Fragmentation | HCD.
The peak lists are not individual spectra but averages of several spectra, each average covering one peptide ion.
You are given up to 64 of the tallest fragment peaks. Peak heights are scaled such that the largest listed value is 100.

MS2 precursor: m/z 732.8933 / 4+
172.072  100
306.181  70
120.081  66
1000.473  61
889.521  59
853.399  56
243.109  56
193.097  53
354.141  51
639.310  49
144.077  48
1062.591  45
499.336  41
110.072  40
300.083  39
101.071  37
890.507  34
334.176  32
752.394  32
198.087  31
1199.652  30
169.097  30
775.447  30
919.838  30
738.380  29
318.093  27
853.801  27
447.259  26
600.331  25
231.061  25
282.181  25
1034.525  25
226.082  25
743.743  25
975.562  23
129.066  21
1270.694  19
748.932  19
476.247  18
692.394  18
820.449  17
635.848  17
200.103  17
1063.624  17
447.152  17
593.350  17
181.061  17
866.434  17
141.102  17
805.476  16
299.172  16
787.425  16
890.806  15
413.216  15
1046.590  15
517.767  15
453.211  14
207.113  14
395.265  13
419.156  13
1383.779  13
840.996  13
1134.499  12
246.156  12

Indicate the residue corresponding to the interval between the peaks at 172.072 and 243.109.
The residue matching the gap of 71.037 is alanine (A), residue mass 71.037.

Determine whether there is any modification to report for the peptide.
Yes. To report: carbamylation on the N-terminus.

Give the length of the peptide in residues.
Number of residues: 26.

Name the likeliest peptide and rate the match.
[+43.0058]-QAQVVMHDQAPALIIAHSTVFEPVRK - secure

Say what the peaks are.
| m/z | ion |
|---|---|
| 172.072 | b1 |
| 306.181 | y5-NH3++ |
| 120.081 | imm F |
| 889.521 | y16++ |
| 243.109 | b2 |
| 354.141 | b3-NH3 |
| 144.077 | a1 |
| 1062.591 | y9 |
| 499.336 | y4 |
| 110.072 | imm H |
| 101.071 | imm Q |
| 1199.652 | y10 |
| 169.097 | internal-AP |
| 775.447 | y6 |
| 919.838 | y25+++ |
| 600.331 | y10++ |
| 282.181 | internal-PAL |
| 226.082 | b2-NH3 |
| 743.743 | y20+++ |
| 975.562 | y8 |
| 1270.694 | y11 |
| 748.932 | y13++ |
| 692.394 | y12++ |
| 820.449 | y22+++ |
| 635.848 | y11++ |
| 200.103 | internal-AQ |
| 593.350 | y16+++ |
| 141.102 | internal-AP-CO |
| 805.476 | y14++ |
| 299.172 | internal-AQV |
| 787.425 | y21+++ |
| 1046.590 | y19++ |
| 453.211 | b4-NH3 |
| 395.265 | internal-PALI |
| 1383.779 | y12 |
| 840.996 | y15++ |
| 1134.499 | b10-NH3 |